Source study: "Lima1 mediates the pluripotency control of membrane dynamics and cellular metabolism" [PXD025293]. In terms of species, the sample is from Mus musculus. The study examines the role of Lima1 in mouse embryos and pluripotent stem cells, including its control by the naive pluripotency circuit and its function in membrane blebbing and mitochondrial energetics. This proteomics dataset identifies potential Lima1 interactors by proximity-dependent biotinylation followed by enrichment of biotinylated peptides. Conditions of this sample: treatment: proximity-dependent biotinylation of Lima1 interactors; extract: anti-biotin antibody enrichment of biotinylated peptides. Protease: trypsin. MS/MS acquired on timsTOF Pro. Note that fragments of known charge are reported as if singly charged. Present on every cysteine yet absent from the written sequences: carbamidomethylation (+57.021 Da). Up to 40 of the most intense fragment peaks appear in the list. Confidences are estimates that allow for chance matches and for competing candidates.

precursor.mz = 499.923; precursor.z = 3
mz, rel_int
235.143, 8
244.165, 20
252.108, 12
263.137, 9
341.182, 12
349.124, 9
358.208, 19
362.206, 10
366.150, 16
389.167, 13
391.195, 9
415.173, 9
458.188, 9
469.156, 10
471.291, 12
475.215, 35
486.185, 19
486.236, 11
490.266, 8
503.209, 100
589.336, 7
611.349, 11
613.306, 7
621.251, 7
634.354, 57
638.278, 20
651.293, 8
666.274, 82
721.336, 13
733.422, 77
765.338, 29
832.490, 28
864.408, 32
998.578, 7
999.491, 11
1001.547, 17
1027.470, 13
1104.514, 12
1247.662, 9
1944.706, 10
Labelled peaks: 244.165 [y2 +PK] | 733.422 [y6] | 832.490 [y7 +V] | 666.274 [b5] | 765.338 [b6 +V] | 358.208 [y6-H2O 2+] | 638.278 [a5] | 490.266 [internal FLQT]
Match: FFPNCVFLQTPK
ID confidence: strong
Not ruled out: none in contention
Mods: only the fixed ones | Elemental formula: C72H104N16O17S | Theoretical neutral mass: 1496.7486 Da | Bond coverage: 3 of 11 | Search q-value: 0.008 | Precursor neutral mass: 1496.747 Da